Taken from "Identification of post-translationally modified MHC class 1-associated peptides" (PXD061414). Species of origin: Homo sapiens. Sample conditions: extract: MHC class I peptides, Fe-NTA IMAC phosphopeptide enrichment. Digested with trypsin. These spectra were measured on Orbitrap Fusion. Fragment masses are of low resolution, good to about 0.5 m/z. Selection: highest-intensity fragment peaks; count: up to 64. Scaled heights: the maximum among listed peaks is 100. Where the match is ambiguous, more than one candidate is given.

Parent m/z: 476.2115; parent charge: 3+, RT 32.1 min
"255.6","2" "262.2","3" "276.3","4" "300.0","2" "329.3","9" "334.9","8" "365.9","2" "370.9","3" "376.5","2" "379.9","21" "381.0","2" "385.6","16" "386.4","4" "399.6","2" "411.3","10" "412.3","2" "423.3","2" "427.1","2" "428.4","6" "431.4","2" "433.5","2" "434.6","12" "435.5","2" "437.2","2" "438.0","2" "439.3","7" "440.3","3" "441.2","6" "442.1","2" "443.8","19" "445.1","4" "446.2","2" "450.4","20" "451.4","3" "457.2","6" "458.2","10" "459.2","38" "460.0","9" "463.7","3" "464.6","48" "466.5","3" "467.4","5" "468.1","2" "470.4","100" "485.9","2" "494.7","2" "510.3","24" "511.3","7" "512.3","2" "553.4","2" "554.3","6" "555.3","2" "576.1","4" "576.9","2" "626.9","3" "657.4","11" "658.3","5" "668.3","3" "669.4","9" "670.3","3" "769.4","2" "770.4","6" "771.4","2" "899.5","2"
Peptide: HSDAVFTDN[Deamidated]YTR
Certainty: 98%
Mods: deamidation on N9; Precursor error: -2.4 ppm; Cleavages seen: 8 of 11; Protein match: VIP peptides (VIP, P01282); Protein positions: 125-136; Precursor neutral mass: 1425.613 Da; Order not fixed by the main ion series: H1-A4
Fragment annotation:
  276.3 y2
  329.3 b6²⁺
  379.9 b7²⁺
  385.6 y6²⁺
  411.3 b4
  412.3 b4 13C
  439.3 y3
  450.4 y7-H2O²⁺
  459.2 y7²⁺
  470.4 precursor-H2O³⁺
  510.3 b5
  511.3 b5 13C
  554.3 y4
  555.3 y4 13C
  626.9 b11²⁺
  657.4 b6
  658.3 b6 13C
  669.4 y5
  670.3 y5 13C
  770.4 y6
  771.4 y6 13C
  899.5 y7-H2O